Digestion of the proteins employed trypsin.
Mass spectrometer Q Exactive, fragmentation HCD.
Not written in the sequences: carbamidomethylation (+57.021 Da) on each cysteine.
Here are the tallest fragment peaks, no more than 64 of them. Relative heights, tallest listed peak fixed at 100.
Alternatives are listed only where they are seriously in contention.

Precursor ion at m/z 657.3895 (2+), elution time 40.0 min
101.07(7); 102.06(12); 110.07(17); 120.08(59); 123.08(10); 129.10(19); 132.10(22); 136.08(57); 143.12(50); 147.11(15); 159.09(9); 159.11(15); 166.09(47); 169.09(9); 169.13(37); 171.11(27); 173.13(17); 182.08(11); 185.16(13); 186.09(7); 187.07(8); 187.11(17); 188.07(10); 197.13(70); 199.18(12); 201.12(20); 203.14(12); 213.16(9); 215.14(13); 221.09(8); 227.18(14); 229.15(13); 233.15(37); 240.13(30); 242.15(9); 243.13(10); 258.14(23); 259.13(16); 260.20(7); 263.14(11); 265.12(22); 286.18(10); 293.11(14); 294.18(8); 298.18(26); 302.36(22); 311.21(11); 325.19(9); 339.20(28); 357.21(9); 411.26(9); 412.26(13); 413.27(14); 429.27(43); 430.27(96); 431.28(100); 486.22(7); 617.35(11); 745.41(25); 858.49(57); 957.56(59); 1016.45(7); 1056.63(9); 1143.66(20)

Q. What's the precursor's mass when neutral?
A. Neutral mass = 2 × (m/z − 1.00728) = 1312.764 Da.

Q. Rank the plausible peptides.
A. GISVVIQDELLK, 99%

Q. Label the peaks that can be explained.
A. 101.07 -> imm(Q) | 102.06 -> imm(E) | 129.10 -> y1-H2O | 143.12 -> a2 | 147.11 -> y1 | 171.11 -> b2 | 240.13 -> b3-H2O | 258.14 -> b3 | 260.20 -> y2 | 286.18 -> int SVV | 339.20 -> b4-H2O | 357.21 -> b4 | 486.22 -> int IQDE | 617.35 -> y5 | 745.41 -> y6 | 858.49 -> y7 | 957.56 -> y8 | 1056.63 -> y9 | 1143.66 -> y10

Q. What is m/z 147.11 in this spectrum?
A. The m/z 147.11 peak is y1, meaning the last residue (K), charge 1+.